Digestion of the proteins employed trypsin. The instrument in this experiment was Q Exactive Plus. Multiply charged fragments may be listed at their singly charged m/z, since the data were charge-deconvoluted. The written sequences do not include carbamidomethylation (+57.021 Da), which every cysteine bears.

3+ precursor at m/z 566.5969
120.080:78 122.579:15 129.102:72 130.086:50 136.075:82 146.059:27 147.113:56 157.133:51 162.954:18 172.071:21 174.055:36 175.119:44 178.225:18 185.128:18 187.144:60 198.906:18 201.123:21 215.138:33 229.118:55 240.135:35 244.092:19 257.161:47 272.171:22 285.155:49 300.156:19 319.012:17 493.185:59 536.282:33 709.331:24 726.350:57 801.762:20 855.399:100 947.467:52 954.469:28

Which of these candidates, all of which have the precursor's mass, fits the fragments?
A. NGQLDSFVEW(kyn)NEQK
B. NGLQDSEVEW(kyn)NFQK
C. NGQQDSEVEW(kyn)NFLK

Choice B (NGLQDSEVEW(kyn)NFQK).

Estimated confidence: 0.90
Ions assigned: 855.399 is y6 | 120.080 is imm. F | 129.102 is y1-18 | 726.350 is y5 | 147.113 is y1 | 229.118 is int EV | 130.086 is y1-17 | 285.155 is b3 | 257.161 is a3 | 536.282 is y4 | 954.469 is y7 | 709.331 is y5-17 | 201.123 is int EV-28 | 172.071 is b2 | 244.092 is int QD